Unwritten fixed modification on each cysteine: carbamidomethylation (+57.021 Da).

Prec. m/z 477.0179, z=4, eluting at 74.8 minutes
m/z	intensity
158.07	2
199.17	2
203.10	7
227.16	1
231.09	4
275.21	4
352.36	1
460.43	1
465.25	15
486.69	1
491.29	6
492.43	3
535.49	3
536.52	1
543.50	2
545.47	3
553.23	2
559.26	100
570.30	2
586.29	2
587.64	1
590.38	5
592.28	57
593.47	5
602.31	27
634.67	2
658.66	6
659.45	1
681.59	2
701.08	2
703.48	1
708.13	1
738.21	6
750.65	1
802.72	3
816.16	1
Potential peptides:
- MVAELERPYILVTDKK (firm, 99%)
Molecular formula: C86H145N21O25S; Explained intensity: 82%; Protein match: Chaperonin GroEL (groEL, A6QIM7); Protein's organism: Staphylococcus aureus; Residues whose order the peaks leave open: L5-Y9, T13-D14
Fragment ions: 275.21 y2; 491.29 y4; 590.38 y5; 738.21 y12²⁺; 802.72 y13²⁺; 535.49 y13³⁺; 559.26 y14³⁺; 592.28 y15³⁺; 231.09 b2; 545.47 b9²⁺; 602.31 b10²⁺; 658.66 b11²⁺; 203.10 a2; 492.43 y4 M+1

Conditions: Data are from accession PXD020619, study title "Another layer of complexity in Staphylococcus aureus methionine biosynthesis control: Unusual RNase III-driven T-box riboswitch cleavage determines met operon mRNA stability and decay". The sample derives from Staphylococcus aureus subsp. aureus str. Newman. Recorded for this sample: strain: Newman; material: cells; medium: chemically defined medium without methionine; treatment: methionine addition after methionine deprivation; dose: 10 mM methionine; time: 240 min after methionine addition; method: Orbitrap Elite, label-free. enzyme=trypsin. The technique used to fragment the peptides was CID. MS2 resolution: low (0.5 m/z tolerance).